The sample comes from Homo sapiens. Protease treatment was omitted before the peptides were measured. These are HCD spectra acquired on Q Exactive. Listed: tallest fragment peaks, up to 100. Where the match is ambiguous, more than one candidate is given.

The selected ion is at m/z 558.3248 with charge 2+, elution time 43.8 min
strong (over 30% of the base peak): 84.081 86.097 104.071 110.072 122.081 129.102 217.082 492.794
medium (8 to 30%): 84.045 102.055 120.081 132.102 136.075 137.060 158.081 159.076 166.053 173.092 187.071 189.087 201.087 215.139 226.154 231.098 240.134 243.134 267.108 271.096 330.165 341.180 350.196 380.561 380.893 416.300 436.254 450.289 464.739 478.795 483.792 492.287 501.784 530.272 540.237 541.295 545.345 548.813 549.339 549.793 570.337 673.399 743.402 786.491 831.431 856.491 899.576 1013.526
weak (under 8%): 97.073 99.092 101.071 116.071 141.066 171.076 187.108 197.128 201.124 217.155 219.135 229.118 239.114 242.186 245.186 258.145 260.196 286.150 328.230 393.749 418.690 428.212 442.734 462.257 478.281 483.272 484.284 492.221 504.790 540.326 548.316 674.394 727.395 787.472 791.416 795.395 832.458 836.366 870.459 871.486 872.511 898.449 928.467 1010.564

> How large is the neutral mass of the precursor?
1114.635 Da = 2 × (m/z − 1.00728).

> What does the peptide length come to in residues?
Length: 9 residues.

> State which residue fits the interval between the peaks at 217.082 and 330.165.
Spacing 113.083 -> leucine or isoleucine (L/I), residue mass 113.084.

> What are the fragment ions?
y(1): 132.102
y(3): 416.300
y(4): 545.345
y(5): 673.399
y(6): 786.491
y(6)^2: 393.749
y(7): 899.576
y(7)^2: 450.289
b(2): 217.082
b(3): 330.165
a(2): 189.087
immonium E-H2O: 84.045
immonium K-NH3: 84.081
immonium L/I: 86.097
immonium Q: 101.071
immonium E: 102.055

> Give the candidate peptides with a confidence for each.
SELLQEKRL [high]

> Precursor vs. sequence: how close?
With a calculated m/z of 558.3246, the error comes to +0.4 ppm.